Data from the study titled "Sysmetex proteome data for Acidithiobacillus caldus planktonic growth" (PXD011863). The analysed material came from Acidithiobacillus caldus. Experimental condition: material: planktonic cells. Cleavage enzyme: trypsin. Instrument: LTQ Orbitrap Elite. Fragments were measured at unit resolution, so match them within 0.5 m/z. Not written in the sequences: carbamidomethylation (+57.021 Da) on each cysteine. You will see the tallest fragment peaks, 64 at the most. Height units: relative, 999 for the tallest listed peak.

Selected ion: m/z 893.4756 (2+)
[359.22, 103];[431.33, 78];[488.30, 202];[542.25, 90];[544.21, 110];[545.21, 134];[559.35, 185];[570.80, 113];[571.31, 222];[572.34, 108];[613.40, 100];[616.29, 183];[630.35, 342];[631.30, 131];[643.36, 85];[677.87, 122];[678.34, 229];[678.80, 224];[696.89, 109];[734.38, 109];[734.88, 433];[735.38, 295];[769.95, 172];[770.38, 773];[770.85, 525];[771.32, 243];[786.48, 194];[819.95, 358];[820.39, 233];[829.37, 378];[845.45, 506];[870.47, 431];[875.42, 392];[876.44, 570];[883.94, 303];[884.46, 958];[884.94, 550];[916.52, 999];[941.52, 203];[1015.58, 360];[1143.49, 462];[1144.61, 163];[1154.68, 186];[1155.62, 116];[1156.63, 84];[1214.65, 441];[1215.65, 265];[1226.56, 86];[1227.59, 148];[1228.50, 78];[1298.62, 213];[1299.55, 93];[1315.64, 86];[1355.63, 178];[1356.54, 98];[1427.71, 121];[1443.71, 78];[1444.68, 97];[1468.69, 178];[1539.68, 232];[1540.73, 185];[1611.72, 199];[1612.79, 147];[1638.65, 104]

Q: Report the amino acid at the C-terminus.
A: R = arginine.

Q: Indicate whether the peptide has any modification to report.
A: No, nothing to report.

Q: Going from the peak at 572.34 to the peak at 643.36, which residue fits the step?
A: Gap 71.02: alanine (A), residue mass 71.04.

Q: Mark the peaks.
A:
359.22: y(3) +LAR
488.30: y(4) +E
559.35: y(5) +A
630.35: y(6) +A
845.45: y(8) +SQ
916.52: y(9) +A
1015.58: y(10) +V
1143.49: y(11) +Q
1214.65: y(12) +A
1443.71: y(14) +TQ
786.48: y(15)²⁺ +Q
572.34: b(5)
643.36: b(6) +A
870.47: b(8) +QV
941.52: b(9) +A
1156.63: b(11) +SQ
1227.59: b(12) +A
1298.62: b(13) +A
1427.71: b(14) +E
1611.72: b(16) +LA
542.25: y(5)-NH3
613.40: y(6)-NH3
544.21: a(5)
884.46: p-H2O²⁺
631.30: y(6) iso1
1144.61: y(11) iso1
1215.65: y(12) iso1
1228.50: b(12) iso1
1299.55: b(13) iso1
1612.79: b(16) iso1

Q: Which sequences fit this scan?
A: {"LTQTQAQVASQAAELAR": "99%"}

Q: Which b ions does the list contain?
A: b5, b6, b8, b9, b11, b12, b13, b14 and b16.

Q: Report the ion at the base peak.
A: m/z 916.52: y(9), the last 9 residues (ASQAAELAR), charge 1+.

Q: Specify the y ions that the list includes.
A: y3, y4, y5, y6, y8, y9, y10, y11, y12, y14 and y15.